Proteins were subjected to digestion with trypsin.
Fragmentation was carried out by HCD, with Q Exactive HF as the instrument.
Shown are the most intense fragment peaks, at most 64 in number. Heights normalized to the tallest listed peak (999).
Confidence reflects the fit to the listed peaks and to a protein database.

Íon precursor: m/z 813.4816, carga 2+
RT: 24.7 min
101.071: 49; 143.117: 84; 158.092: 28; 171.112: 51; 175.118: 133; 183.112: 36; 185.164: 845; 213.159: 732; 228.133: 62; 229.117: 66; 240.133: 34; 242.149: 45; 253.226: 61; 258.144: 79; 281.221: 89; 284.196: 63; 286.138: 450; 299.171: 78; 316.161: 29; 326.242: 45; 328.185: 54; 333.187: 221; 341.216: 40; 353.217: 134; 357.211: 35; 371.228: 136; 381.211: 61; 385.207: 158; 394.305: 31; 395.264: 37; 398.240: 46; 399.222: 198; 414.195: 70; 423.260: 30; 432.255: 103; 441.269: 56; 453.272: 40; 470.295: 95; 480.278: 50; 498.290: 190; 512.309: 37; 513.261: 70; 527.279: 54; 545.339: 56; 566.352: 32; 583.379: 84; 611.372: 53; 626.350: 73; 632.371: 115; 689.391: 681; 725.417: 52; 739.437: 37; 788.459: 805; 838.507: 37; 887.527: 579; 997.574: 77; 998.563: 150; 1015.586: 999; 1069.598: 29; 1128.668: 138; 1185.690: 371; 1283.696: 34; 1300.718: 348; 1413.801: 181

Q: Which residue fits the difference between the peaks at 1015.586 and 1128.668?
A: They sit 113.082 apart, and that matches leucine or isoleucine (L/I) (residue mass 113.084).

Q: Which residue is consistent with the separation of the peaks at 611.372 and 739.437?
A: Peak-to-peak difference 128.065; matches glutamine (Q), residue mass 128.059.

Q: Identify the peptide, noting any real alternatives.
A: LVLDGIQVVGSLVGTR 99%

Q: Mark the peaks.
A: [(101.07, "imm(Q)"), (143.12, "GI-CO internal"), (158.09, "y1-NH3"), (171.11, "GI internal"), (175.12, "y1"), (185.16, "a2"), (213.16, "b2"), (228.13, "QV internal"), (229.12, "LD internal"), (240.13, "GSL-H2O internal"), (242.15, "IQ internal"), (258.14, "GSL internal"), (286.14, "LDG internal"), (299.17, "GIQ internal"), (316.16, "y3-NH3"), (326.24, "b3"), (328.19, "VLD internal"), (333.19, "y3"), (341.22, "IQV internal"), (357.21, "VGSL internal"), (371.23, "LVGT internal"), (385.21, "VLDG internal"), (398.24, "GIQV internal"), (399.22, "LDGI internal"), (414.20, "DGIQ internal"), (423.26, "b4-H2O"), (432.26, "y4"), (441.27, "b4"), (470.30, "a5"), (480.28, "b5-H2O"), (498.29, "b5"), (545.34, "y5"), (583.38, "a6"), (611.37, "b6"), (632.37, "y6"), (689.39, "y7"), (739.44, "b7"), (788.46, "y8"), (838.51, "b8"), (887.53, "y9"), (997.57, "y10-H2O"), (998.56, "y10-NH3"), (1015.59, "y10"), (1128.67, "y11"), (1185.69, "y12"), (1283.70, "y13-NH3"), (1300.72, "y13"), (1413.80, "y14")]